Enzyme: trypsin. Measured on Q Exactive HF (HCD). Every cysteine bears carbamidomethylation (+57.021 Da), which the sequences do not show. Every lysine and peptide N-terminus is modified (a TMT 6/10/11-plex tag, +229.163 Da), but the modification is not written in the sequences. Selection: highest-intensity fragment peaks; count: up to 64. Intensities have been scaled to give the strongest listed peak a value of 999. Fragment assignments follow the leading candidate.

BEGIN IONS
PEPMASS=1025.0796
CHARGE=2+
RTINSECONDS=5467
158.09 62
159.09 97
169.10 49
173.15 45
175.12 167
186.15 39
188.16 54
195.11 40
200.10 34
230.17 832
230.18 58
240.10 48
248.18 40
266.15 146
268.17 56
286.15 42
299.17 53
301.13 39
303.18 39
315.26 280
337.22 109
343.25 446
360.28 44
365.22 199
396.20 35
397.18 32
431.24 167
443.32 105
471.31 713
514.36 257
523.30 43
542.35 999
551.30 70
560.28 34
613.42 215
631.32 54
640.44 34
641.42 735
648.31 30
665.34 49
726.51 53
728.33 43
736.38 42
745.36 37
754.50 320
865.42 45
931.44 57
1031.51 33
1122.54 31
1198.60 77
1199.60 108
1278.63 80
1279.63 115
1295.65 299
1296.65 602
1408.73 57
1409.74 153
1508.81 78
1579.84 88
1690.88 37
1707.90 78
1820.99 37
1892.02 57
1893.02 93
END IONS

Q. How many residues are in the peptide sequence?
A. It contains 16 residues.

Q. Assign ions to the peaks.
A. {"y1": 175.12, "y2": 303.18, "y3": 431.24, "y4": 560.28, "y5": 631.32, "y6": 745.36, "y7": 931.44, "y10": 1198.60, "y11": 1295.65, "y12": 1408.73, "b1": 343.25, "b2": 471.31, "b3": 542.35, "b4": 641.42, "b5": 754.50, "y1-NH3": 158.09, "y2-NH3": 286.15, "y6-NH3": 728.33, "y11-NH3": 1278.63, "a1": 315.26, "a2": 443.32, "a3": 514.36, "a4": 613.42, "a5": 726.51, "int. PA": 169.10, "int. PP": 195.11, "int. QA": 200.10, "int. PPA": 266.15, "int. PAV": 268.17, "int. QAV": 299.17, "int. WN": 301.13, "int. PPAV": 365.22, "int. PPAVW": 551.30, "int. PPAVWN": 665.34, "immonium W": 159.09, "tag ion": 230.17, "y10+i": 1199.60, "y11-NH3+i": 1279.63}

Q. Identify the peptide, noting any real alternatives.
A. LQAVLPPAVWNAEQQR
Est. probability: 0.99

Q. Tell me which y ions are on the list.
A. y1, y2, y3, y4, y5, y6, y7, y10, y11 and y12.

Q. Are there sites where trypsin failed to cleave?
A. No missed cleavages.